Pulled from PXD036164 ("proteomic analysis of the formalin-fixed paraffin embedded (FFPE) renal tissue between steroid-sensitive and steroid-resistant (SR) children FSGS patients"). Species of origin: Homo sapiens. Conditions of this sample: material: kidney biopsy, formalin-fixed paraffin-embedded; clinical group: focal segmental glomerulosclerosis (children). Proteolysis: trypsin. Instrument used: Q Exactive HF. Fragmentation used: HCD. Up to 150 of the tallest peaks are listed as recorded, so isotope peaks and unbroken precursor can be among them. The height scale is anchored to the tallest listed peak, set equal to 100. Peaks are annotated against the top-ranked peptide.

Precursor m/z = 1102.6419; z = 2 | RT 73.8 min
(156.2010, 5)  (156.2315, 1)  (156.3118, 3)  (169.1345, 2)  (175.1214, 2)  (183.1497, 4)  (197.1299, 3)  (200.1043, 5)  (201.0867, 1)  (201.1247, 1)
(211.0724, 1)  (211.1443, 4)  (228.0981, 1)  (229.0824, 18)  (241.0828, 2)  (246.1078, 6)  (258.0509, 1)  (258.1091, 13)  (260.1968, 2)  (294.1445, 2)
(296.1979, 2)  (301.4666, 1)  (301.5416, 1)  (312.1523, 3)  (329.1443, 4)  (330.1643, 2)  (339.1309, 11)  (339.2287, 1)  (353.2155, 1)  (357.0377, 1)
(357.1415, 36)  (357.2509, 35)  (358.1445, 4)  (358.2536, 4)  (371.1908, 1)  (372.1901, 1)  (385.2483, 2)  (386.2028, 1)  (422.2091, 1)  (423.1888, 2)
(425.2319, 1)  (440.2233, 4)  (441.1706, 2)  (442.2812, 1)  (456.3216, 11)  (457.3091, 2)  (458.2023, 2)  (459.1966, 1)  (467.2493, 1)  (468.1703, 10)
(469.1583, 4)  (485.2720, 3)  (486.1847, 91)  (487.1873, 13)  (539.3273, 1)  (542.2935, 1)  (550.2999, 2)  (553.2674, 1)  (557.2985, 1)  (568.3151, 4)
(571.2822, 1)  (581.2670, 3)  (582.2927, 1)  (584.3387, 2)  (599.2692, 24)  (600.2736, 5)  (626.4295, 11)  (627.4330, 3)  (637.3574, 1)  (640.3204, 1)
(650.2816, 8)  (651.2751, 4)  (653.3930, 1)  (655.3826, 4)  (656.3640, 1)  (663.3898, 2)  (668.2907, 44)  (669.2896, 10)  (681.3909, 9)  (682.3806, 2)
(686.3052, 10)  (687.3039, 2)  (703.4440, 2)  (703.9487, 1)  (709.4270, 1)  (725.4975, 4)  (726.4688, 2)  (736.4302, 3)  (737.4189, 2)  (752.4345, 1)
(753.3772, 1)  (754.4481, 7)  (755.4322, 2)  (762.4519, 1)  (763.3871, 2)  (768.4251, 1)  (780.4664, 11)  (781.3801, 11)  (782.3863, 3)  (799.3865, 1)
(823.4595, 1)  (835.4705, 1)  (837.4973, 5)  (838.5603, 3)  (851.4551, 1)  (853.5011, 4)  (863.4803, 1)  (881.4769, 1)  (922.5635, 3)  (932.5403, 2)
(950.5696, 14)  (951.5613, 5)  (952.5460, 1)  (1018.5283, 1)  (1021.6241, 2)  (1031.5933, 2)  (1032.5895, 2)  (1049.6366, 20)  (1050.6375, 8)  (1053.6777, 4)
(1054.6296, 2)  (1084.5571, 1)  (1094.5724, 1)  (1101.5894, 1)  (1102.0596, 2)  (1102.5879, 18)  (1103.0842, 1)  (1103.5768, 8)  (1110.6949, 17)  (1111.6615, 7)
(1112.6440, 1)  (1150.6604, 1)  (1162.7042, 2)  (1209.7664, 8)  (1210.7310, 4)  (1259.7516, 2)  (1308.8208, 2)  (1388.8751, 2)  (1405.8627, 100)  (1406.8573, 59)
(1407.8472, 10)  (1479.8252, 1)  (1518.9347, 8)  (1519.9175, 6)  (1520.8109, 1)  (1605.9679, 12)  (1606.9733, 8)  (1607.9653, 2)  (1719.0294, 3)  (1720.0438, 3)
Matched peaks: 260.1968 -> y2, 357.2509 -> y3, 456.3216 -> y4, 626.4295 -> y6, 725.4975 -> y7, 838.5603 -> y8, 1053.6777 -> y10, 1110.6949 -> y11, 1209.7664 -> y12, 1308.8208 -> y13, 1405.8627 -> y14, 703.4440 -> y14^2+, 1518.9347 -> y15, 1605.9679 -> y16, 229.0824 -> b2, 357.1415 -> b3, 486.1847 -> b4, 599.2692 -> b5, 686.3052 -> b6, 799.3865 -> b7, 1094.5724 -> b10, 1388.8751 -> y14-NH3, 211.0724 -> b2-H2O, 339.1309 -> b3-H2O, 468.1703 -> b4-H2O, 469.1583 -> b4-NH3, 581.2670 -> b5-H2O, 668.2907 -> b6-H2O, 781.3801 -> b7-H2O, 201.0867 -> a2, 329.1443 -> a3, 169.1345 -> int(PV-CO), 183.1497 -> int(LP-CO), 197.1299 -> int(PV), 200.1043 -> int(AQ), 201.1247 -> int(LS), 211.1443 -> int(LP), 258.1091 -> int(QE), 296.1979 -> int(PVV), 330.1643 -> int(ELS), 371.1908 -> int(QEL), 372.1901 -> int(VGSQ), 386.2028 -> int(GSQL), 568.3151 -> int(PVVGSQ), 358.1445 -> b3 isotope, 358.2536 -> y3 isotope, 487.1873 -> b4 isotope, 600.2736 -> b5 isotope, 627.4330 -> y6 isotope, 669.2896 -> b6-H2O isotope, 687.3039 -> b6 isotope, 703.9487 -> y14^2+ isotope, 782.3863 -> b7-H2O isotope, 1406.8573 -> y14 isotope, 1606.9733 -> y16 isotope, 1607.9653 -> y16 2nd isotope
Peptide: (+27.99)-EAQELSLPVVGSQLVGLVPLK
Chance of being right: 90%
Modified residues: formylation on the N-terminus; Elemental formula: C100H170N24O31; Calculated mass: 2203.2464 Da; Error: +10.4 ppm; Matched intensity: 69%; Bonds covered: 16 of 20; Source protein: Formimidoyltransferase-cyclodeaminase (FTCD, O95954); Position in protein: 256-276; Taxon: Homo sapiens; Order not fixed by the main ion series: E1-A2, S12-Q13, G16-L17, L20-K21